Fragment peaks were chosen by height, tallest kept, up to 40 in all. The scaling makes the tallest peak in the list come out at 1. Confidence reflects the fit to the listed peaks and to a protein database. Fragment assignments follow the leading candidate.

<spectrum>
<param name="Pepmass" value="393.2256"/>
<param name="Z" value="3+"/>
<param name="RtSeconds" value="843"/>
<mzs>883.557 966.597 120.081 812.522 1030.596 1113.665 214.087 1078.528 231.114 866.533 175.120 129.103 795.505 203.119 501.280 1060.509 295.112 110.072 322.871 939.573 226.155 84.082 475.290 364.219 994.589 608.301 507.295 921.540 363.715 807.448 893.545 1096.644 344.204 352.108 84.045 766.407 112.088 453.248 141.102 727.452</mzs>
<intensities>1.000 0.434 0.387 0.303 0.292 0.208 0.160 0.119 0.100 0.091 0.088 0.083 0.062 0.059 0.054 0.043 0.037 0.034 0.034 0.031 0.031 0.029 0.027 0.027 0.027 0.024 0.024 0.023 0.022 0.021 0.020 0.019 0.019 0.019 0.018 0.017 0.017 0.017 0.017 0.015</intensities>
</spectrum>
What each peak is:
| m/z | ion |
|---|---|
| 175.120 | y(1) +R |
| 812.522 | y(6) |
| 883.557 | y(7) +A |
| 1030.596 | y(8) +M[Oxidation] |
| 344.204 | y(8)+++ |
| 295.112 | b(2) +FM[Oxidation] |
| 866.533 | y(7)-NH3 |
| 966.597 | y(8)-CH4SO |
| 231.114 | b(2)-CH4SO |
| 226.155 | PK internal |
| 84.045 | immonium Q-NH3 |
| 84.082 | immonium K-NH3 |
| 112.088 | immonium R-NH3 |
| 120.081 | immonium F |
Suggested sequence: FM[Oxidation]APKQKRR - high
PTMs: oxidation on M2; Formula: C51H88N18O12S; Theoretical neutral mass: 1176.6550 Da; Error: -0.0 ppm; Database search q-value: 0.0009; Source protein: Tyrosine-protein kinase BAZ1B (BAZ1B, Q9UIG0); Protein's organism: Homo sapiens; Residues whose order the peaks leave open: P4-R8

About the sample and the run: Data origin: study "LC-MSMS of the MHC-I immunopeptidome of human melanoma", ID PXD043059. The sample is from Homo sapiens. Recorded for this sample: extract: MHC class I immunoprecipitated peptides. Sample preparation did not include digestion with a protease. The data come from orbitrap.